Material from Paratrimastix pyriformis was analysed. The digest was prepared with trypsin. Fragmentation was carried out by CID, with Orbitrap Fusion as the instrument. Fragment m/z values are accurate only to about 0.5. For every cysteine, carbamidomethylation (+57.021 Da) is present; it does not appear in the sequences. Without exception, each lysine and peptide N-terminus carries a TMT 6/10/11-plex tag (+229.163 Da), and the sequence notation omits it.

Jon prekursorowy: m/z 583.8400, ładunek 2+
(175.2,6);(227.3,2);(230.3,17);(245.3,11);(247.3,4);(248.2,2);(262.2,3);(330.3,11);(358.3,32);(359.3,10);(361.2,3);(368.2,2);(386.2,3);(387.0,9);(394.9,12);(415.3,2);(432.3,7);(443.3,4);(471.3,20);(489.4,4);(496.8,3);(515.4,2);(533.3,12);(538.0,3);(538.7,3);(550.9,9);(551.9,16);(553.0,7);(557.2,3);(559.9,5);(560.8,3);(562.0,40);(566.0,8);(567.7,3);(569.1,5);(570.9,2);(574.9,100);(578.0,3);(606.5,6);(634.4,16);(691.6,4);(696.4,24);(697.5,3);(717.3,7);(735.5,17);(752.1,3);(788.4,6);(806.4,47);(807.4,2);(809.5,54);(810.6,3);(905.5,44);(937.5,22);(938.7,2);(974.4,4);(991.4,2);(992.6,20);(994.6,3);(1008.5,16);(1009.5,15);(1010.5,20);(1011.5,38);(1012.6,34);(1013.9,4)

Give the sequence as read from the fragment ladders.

The precursor, m/z 583.8400 with charge state 2+, has neutral mass 1165.665 Da.

y ladder as read from the C-terminus, with water plus a proton (19.018) as the base:
y1 175.2: +156.2 = R
y2 262.2: +87.0 = S
y3 361.2: +99.0 = V
y4 432.3: +71.1 = A
y5 533.3: +101.0 = T
y6 696.4: +163.1 = Y
y7 809.5: +113.1 = L/I
The gap from the last y ion to the whole peptide (MH+) is 357.2, which corresponds to Q with the terminal +229.16

b series, reading in from the N-terminus, initial value a proton (1.007):
b1 358.3: +357.3 = Q with the terminal +229.16
b2 471.3: +113.0 = L/I
b3 634.4: +163.1 = Y
b4 735.5: +101.1 = T
b5 806.4: +70.9 = A
b6 905.5: +99.1 = V
b7 992.6: +87.1 = S
From: last b ion; to: whole peptide (MH+ - H2O); difference: 156.1 = R

Calculated mass 1165.666 Da; matched peptide QLYTAVSR. The ladders do not distinguish L from I.

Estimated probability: 99%
Peak annotations:
y1	175.2
y2	262.2
a1	330.3
b1	358.3
b1 iso1	359.3
y3	361.2
y4-17	415.3
y4	432.3
a2	443.3
b2	471.3
y5	533.3
parent-18^2	574.9
a3	606.5
b3	634.4
y6	696.4
y6 iso1	697.5
b4	735.5
b5-18	788.4
b5	806.4
b5 iso1	807.4
y7	809.5
y7 iso1	810.6
b6	905.5
b7	992.6